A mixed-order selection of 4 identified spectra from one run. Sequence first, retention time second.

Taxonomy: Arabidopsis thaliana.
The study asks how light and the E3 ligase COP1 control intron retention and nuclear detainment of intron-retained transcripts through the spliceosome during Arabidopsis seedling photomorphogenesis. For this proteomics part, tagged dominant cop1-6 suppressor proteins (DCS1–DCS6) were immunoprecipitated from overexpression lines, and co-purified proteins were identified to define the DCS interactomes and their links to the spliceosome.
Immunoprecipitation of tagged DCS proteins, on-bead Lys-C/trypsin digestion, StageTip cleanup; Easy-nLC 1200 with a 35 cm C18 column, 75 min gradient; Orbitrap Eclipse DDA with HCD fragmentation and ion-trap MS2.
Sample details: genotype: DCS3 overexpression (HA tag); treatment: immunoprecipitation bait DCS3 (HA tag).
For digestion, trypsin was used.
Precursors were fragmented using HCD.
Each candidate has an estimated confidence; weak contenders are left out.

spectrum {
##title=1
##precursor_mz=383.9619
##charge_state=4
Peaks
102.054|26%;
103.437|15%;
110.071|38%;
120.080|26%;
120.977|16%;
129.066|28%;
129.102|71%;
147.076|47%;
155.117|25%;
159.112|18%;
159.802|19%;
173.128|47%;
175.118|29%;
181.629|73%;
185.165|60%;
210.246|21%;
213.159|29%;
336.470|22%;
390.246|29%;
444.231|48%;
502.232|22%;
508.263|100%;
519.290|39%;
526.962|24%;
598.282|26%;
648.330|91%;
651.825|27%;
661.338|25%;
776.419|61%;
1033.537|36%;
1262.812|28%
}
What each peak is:
mz,ion
390.25,y3 +SRK
519.29,y4 +E
648.33,y5 +E
776.42,y6 +K
1033.54,y8 +EQ
213.16,b2 +IV
129.10,y1-H2O
444.23,y7-NH3++
508.26,y8-H2O++
651.83,y11-H2O++
185.17,a2
102.05,immonium E
Shortlist: {"IVSSIEQKEESRK": "99%"}
Retention time: 18.1 min

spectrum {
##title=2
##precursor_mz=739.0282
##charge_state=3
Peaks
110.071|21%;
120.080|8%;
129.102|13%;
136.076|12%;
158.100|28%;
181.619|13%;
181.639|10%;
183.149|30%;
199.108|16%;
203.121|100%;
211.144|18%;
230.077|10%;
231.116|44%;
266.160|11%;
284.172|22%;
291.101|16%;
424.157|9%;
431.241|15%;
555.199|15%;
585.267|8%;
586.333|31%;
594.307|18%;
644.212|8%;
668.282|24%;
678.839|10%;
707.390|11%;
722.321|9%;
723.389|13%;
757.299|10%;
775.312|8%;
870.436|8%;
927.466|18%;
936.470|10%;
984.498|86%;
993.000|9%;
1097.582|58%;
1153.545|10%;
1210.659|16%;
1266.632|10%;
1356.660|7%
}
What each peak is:
mz,ion
284.17,y2 +HK
594.31,y4 +YF
707.39,y5 +L
870.44,y6 +Y
927.47,y7 +G
984.50,y8 +G
1097.58,y9 +L
1210.66,y10 +I
993.00,y18++
231.12,b2 +MV
431.24,b4 +LS
129.10,y1-H2O
266.16,y2-H2O
203.12,a2
110.07,immonium H
120.08,immonium F
136.08,immonium Y
Shortlist: {"MVLSGEGSDEILGGYLYFHK": "99%"}
Retention time: 102.0 min

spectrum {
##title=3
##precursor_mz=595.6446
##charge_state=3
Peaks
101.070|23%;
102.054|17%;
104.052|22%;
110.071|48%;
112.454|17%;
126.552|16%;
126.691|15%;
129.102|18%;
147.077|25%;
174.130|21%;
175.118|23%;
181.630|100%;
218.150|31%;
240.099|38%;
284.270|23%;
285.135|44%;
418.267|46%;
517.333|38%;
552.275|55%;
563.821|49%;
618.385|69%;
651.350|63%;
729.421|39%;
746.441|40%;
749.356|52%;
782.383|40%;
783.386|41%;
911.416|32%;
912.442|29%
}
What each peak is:
mz,ion
218.15,y2 +AK
418.27,y4 +SI
517.33,y5 +V
618.39,y6 +T
746.44,y7 +Q
552.28,b5
651.35,b6 +V
782.38,b7 +M
911.42,b8 +E
129.10,y1-H2O
729.42,y7-NH3
101.07,immonium Q
102.05,immonium E
104.05,immonium M
110.07,immonium H
Shortlist: {"TAIHEVMEQQTVSIAK": "99%"}
Retention time: 56.3 min

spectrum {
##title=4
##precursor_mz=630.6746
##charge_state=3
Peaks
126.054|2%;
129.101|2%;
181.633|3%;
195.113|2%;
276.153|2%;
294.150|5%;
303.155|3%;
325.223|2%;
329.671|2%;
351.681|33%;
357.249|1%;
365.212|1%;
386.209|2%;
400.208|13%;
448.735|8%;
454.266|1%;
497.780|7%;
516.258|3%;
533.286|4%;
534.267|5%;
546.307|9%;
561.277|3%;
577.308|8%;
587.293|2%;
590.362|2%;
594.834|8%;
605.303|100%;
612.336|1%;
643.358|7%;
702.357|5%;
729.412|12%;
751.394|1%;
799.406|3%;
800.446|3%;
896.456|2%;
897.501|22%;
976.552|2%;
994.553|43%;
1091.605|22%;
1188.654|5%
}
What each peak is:
mz,ion
276.15,y2 +EK
533.29,y4 +KE
729.41,y6 +PV
365.21,y6++
800.45,y7 +A
897.50,y8 +P
994.55,y9 +P
497.78,y9++
1091.61,y10 +P
546.31,y10++
1188.65,y11 +P
594.83,y11++
643.36,y12++ +P
534.27,b4
605.30,b5 +A
303.16,b5++
702.36,b6 +P
351.68,b6++
799.41,b7 +P
400.21,b7++
896.46,b8 +P
448.74,b8++
129.10,y1-H2O
976.55,y9-H2O
516.26,b4-H2O
587.29,b5-H2O
294.15,b5-H2O++
577.31,a5
195.11,internal-PP
325.22,internal-PVK
454.27,internal-PVKE
590.36,internal-PPAPVK
Shortlist: {"REFTAPPPPPAPVKEEK": "99%"}
Retention time: 41.8 min